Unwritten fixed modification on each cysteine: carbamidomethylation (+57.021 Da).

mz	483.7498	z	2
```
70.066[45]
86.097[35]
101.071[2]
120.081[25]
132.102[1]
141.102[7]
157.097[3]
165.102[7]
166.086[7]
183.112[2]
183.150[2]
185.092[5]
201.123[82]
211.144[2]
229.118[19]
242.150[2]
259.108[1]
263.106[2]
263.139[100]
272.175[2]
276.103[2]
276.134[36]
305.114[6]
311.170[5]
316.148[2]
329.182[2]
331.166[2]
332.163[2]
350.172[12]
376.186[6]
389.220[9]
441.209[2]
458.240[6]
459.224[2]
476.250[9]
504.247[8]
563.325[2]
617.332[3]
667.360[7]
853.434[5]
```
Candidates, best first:
1. DIFQLSPF	confident, 99%
Molecular formula: C47H67N9O13; Calculated monoisotopic mass: 965.4858 Da; Error: -0.8 ppm; Bond coverage: 6 of 7; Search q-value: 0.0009; Protein: Carboxylesterase type B domain-containing protein (PSYICH_LOCUS13980, A0A9P0D7M9); Residues: 545-552; Species: Psylliodes chrysocephalus; Measured neutral mass: 965.485 Da; Termini: one end was not made by the enzyme; Residues the ladder does not order: D1-I2
Matched peaks: 70.066: immonium P, 86.097: immonium L/I, 101.071: immonium Q, 120.081: immonium F, 157.097: internal SP-CO, 166.086: y1, 185.092: internal SP, 201.123: a2, 229.118: b2, 242.150: internal QL, 263.139: y2, 276.134: internal FQ, 311.170: internal QLS-H2O, 329.182: internal QLS, 332.163: y3-H2O, 350.172: y3, 376.186: b3, 389.220: internal IFQ, 476.250: a4, 504.247: b4, 617.332: b5

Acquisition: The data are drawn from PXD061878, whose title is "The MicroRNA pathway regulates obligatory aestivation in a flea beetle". The sample under study is from Psylliodes chrysocephalus. Recorded for this sample: material: whole body, adult females (pool of 4). The digestion used trypsin. Fragment spectra were generated by HCD and measured on Q Exactive.